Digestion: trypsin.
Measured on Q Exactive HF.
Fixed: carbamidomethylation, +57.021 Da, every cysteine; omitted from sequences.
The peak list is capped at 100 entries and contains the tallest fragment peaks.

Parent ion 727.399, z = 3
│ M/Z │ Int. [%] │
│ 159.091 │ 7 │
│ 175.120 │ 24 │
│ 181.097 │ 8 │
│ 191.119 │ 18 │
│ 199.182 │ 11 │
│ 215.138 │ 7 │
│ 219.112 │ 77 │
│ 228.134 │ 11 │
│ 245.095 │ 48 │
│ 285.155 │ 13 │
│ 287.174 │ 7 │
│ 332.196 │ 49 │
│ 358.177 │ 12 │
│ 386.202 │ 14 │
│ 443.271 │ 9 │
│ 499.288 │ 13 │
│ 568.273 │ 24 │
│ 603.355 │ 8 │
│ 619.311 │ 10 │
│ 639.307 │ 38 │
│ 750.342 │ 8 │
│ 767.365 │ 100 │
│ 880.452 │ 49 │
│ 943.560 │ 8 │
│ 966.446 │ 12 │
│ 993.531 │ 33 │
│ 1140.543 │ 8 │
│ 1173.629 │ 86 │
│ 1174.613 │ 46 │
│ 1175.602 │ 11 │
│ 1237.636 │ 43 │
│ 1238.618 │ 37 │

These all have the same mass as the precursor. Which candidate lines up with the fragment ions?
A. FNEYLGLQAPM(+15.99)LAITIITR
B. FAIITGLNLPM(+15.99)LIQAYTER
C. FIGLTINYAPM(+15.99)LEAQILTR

B
In terms of matched b and y ions, the counts are 1 for A, 12 for B and 4 for C.

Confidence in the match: 0.99
Fragment annotation:
175.120  y1
191.119  a2
215.138  int(IT)
219.112  b2
228.134  int(LN)
245.095  int(PM(+15.99))
285.155  int(GLN)
332.196  b3
358.177  int(LPM(+15.99))
386.202  int(TGLN)
568.273  y4
603.355  b6
619.311  y10++
639.307  y5
750.342  y6-NH3
767.365  y6
880.452  y7
943.560  b9
993.531  y8
1173.629  y10-CH4SO
1237.636  y10